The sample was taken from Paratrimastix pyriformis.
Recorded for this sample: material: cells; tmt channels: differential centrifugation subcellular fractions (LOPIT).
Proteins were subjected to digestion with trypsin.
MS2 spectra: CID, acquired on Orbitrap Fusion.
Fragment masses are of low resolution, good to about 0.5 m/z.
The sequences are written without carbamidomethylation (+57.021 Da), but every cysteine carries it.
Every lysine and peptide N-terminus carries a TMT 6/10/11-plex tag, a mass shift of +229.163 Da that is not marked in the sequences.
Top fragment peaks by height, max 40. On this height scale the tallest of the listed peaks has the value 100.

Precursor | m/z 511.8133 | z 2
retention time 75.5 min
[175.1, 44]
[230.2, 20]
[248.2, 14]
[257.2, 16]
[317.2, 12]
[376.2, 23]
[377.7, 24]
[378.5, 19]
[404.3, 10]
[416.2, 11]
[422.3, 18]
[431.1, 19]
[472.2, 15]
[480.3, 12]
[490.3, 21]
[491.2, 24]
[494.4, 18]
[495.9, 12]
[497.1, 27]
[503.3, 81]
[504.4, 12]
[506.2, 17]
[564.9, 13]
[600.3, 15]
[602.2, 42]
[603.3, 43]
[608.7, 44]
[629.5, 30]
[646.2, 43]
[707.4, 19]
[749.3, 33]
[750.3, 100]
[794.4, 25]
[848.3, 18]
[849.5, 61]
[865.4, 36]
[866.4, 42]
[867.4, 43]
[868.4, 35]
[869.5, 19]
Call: SVSVFVR (very high)
PTMs: only the fixed ones
Calculated mass: 1021.6123 Da
Precursor error: -0.3 ppm
Bond coverage: 5 of 6
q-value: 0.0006
From protein: Adaptor protein complex 1/2 (AP-1/2) (PAPYR_2423, A0ABQ8UQC8)
Order not fixed by the main ion series: S3-V4
Fragment annotation: 175.1 (y1); 257.2 (y2-17); 317.2 (b1); 416.2 (b2); 602.2 (b4); 749.3 (b5); 848.3 (b6)